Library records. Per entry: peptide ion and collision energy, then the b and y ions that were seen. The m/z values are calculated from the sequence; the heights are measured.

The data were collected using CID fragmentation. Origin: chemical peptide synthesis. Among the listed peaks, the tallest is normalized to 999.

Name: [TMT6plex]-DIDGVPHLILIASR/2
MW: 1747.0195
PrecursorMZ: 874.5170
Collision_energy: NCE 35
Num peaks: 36
333.19 20 y3
345.20 310 b1
446.27 30 y4
458.28 90 b2
461.80 10 y8 2+
482.26 110 b7 2+
510.32 20 y9 2+
538.80 130 b8 2+
559.36 80 y5
573.31 709 b3
588.37 10 y11 2+
595.34 150 b9 2+
630.33 300 b4
645.88 20 y12 2+
651.88 160 b10 2+
672.44 90 y6
702.42 140 y13 2+
708.43 30 b11 2+
729.40 539 b5
743.95 90 b12 2+
785.52 90 y7
787.46 30 b13 2+
826.45 70 b6
922.58 50 y8
963.51 50 b7
1019.64 999 y9
1076.59 40 b8
1118.70 60 y10
1175.73 769 y11
1189.68 50 b9
1290.75 150 y12
1302.76 20 b10
1403.84 200 y13
1415.85 20 b11
1486.88 10 b12
1573.92 40 b13

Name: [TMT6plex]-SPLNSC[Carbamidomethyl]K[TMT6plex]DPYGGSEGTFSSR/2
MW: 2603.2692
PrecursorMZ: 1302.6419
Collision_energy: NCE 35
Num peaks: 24
654.32 40 y6
728.41 10 b5
810.93 10 b10 2+
870.40 20 y8
888.44 10 b6
927.42 20 y9
938.94 10 y15 2+
984.44 40 y10
1039.48 20 y17 2+
1055.02 10 b16 2+
1096.02 10 y18 2+
1128.55 10 b17 2+
1144.54 120 y19 2+
1147.50 10 y11
1172.07 20 b18 2+
1215.59 30 b19 2+
1244.55 999 y12
1245.70 260 b7
1359.58 110 y13
1360.73 799 b8
1620.85 20 b10
1677.87 10 b11
1716.84 10 y14
1950.96 30 b14

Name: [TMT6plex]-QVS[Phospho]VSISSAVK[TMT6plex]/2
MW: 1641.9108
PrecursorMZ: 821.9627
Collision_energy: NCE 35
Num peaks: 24
358.23 390 b1
376.28 999 y1
457.30 220 b2
460.78 20 y7 2+
475.34 250 y2
510.32 20 y8 2+
546.38 150 y3
593.82 90 y9 2+
624.30 160 b3
633.41 470 y4
643.35 190 y10 2+
720.45 609 y5
723.36 320 b4
810.40 140 b5
833.53 240 y6
920.56 639 y7
923.48 150 b6
1010.51 70 b7
1019.63 629 y8
1097.54 40 b8
1168.58 100 b9
1186.63 140 y9
1267.65 430 b10
1285.70 150 y10

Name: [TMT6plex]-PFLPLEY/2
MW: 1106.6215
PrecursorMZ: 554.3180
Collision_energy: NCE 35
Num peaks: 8
182.08 122 y1
311.12 122 y2
424.21 24 y3
474.29 24 b2
521.26 585 y4
587.38 999 b3
797.51 414 b5
926.55 512 b6

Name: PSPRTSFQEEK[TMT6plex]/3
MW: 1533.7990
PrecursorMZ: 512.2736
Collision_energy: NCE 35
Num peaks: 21
185.09 101 b2
313.67 13 b6 2+
376.28 266 y1
381.71 25 y4 2+
387.20 25 b7 2+
438.25 38 b4
451.23 253 b8 2+
455.25 25 y5 2+
498.76 25 y6 2+
505.32 152 y2
515.75 38 b9 2+
539.29 13 b5
580.27 76 b10 2+
626.33 38 b6
627.34 38 y8 2+
634.36 303 y3
675.86 999 y9 2+
719.38 367 y10 2+
762.42 25 y4
773.39 89 b7
901.45 38 b8

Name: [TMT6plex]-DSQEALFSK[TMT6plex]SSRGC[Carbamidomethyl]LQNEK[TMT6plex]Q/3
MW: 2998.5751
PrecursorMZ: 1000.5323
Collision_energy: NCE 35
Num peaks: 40
345.20 205 b1
432.23 77 b2
504.33 307 y2
560.29 179 b3
633.38 77 y3
681.36 51 y9 2+
689.33 461 b4
724.88 128 y10 2+
732.91 103 b9 2+
747.42 179 y4
760.37 307 b5
768.39 154 y11 2+
776.42 51 b10 2+
819.94 77 b11 2+
873.45 282 b6
875.48 103 y5
897.99 307 b12 2+
926.50 77 b13 2+
947.02 410 y12 2+
988.56 384 y6
990.54 282 y13 2+
1020.52 154 b7
1063.06 128 b15 2+
1064.07 487 y14 2+
1107.55 51 b8
1120.61 359 y15 2+
1127.09 231 b16 2+
1148.59 103 y7
1156.13 999 y16 2+
1184.11 256 b17 2+
1205.61 384 y8
1220.65 333 y17 2+
1248.63 871 b18 2+
1284.68 231 y18 2+
1328.20 436 y19 2+
1427.26 77 b19 2+
1448.75 51 y10
1464.81 77 b9
1535.78 26 y11
1551.84 26 b10

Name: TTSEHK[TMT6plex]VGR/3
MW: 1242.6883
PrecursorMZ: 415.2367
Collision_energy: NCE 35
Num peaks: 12
175.12 100 y1
203.10 50 b2
232.14 20 y2
331.21 50 y3
344.74 80 y4 2+
457.25 70 b6 2+
477.79 110 y6 2+
506.78 50 b7 2+
521.30 999 y7 2+
535.30 60 b8 2+
556.24 10 b5
571.83 70 y8 2+

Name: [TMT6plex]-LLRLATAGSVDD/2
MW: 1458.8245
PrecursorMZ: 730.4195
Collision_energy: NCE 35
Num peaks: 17
343.25 20 b1
435.17 10 y4
456.34 10 b2
484.83 30 b7 2+
513.34 30 b8 2+
556.85 150 b9 2+
606.39 80 b10 2+
612.44 20 b3
664.28 999 y7
796.56 30 b5
897.61 20 b6
968.65 20 b7
1004.50 10 y10
1025.67 20 b8
1112.70 30 b9
1117.58 30 y11
1211.77 10 b10

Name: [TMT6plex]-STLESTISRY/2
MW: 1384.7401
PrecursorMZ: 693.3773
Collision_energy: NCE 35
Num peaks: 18
317.20 110 b1
338.18 20 y2
418.25 160 b2
425.21 50 y3
531.33 210 b3
535.28 20 y9 2+
538.30 60 y4
602.84 999 b9 2+
639.35 130 y5
660.38 779 b4
726.38 659 y6
747.41 150 b5
848.46 290 b6
855.42 180 y7
961.54 200 b7
968.50 190 y8
1048.57 140 b8
1069.55 220 y9